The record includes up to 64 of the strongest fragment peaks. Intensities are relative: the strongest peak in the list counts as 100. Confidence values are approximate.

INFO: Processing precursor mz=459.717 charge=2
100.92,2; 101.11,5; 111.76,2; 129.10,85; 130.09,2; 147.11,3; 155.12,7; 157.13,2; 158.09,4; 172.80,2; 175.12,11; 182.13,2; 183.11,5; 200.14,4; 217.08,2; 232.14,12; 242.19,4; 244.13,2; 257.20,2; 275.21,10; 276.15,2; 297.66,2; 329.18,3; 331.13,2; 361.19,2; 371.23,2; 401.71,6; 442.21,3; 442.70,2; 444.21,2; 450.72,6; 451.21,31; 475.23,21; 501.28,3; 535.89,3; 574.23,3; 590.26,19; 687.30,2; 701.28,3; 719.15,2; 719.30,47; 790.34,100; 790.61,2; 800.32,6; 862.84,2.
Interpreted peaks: 790.34 [y7+], 719.30 [y6+], 451.21 [prec-NH3++], 475.23 [y4+], 590.26 [y5+], 232.14 [y2+], 175.12 [y1+], 450.72 [prec-H2O++], 101.11 [a1+], 183.11 [b2-NH3+], 158.09 [y1-NH3+], 200.14 [b2+], 701.28 [y6-H2O+], 329.18 [b3+], 444.21 [b4+], 687.30 [b6+], 182.13 [b2-H2O+], 361.19 [y3+]
Top candidate: KAEDNEGR (90%)
Mods: none; Elemental formula: C35H59N13O16; Calculated monoisotopic mass: 917.4203 Da; Explained intensity: 63%; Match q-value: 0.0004; Precursor neutral mass: 917.419 Da; Order not shown by the fragments: none

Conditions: Sample species: Desulfofundulus sp. TPOSR. Experimental condition: strain: TPOSR (DSM 110707); genome: GCF_011393055.1; material: cells; treatment: methanol (20 mM) as electron donor; time: mid-exponential phase. Cleaved with trypsin. MS2 spectra: HCD, acquired on Orbitrap Exploris 480.